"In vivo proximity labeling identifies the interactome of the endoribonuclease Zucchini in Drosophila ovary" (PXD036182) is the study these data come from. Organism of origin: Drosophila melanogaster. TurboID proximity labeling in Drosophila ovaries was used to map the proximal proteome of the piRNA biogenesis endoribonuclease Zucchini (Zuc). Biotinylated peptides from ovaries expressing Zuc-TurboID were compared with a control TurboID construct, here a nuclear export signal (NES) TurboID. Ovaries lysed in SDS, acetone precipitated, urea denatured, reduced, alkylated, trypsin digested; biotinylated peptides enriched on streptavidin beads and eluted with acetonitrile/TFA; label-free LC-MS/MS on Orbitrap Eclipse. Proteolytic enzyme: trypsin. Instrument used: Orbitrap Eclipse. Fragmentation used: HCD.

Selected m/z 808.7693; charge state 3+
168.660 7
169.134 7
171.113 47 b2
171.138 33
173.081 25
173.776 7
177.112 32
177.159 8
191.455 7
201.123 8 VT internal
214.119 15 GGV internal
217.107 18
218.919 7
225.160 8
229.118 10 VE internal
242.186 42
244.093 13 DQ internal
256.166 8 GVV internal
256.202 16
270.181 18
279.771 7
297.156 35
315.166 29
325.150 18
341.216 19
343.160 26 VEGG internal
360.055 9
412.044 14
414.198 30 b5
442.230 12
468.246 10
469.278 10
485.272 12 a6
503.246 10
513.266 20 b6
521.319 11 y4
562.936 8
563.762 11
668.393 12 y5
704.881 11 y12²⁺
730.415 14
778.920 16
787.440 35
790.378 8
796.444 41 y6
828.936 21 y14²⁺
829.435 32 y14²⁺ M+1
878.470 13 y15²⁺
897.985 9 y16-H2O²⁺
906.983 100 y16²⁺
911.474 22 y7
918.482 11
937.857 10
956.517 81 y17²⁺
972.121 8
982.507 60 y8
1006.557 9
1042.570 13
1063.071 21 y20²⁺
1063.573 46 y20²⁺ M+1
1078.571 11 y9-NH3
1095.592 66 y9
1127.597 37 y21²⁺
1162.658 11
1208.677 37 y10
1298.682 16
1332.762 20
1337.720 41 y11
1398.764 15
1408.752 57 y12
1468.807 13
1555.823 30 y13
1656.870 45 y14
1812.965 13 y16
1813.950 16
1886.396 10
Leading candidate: AVEGGVVGVTFAEIIADQFARFK - 0.99
Modified residues: none; Molecular formula: C112H174N28O32; Intensity explained: 61%; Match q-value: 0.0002; Source protein: Chorion peroxidase (Pxt, Q9VEG6); Neutral mass: 2423.286 Da